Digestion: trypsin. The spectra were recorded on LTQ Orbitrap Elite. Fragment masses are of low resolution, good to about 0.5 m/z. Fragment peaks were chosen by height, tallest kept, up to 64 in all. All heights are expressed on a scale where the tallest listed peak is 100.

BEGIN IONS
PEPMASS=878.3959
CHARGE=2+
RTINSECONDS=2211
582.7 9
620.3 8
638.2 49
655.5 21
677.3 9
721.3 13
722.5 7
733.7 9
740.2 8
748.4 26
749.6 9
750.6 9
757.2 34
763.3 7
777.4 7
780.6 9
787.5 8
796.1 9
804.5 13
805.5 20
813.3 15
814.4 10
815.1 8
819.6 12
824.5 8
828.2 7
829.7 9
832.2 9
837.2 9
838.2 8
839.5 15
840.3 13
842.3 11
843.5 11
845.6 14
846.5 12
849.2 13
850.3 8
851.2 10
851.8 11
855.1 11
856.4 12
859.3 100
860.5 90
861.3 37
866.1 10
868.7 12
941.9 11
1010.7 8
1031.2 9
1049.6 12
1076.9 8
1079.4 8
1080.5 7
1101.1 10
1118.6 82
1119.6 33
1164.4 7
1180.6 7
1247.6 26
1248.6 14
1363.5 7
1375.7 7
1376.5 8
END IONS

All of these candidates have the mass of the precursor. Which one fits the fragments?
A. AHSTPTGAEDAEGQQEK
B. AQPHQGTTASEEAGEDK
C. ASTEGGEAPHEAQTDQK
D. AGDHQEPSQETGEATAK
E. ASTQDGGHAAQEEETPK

Best fit: D
Matched b and y ions stand at 1 for A, 2 for B, 4 for C, 10 for D and 4 for E.

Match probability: 0.99
Identified fragments:
y7 677.3
y11 1118.6
y12 1247.6
y13 1375.7
y14++ 757.2
b6 638.2
b10 1079.4
b11 1180.6
b6-H2O 620.3
b8-H2O 804.5
y11 M+1 1119.6
y12 M+1 1248.6
y13 M+1 1376.5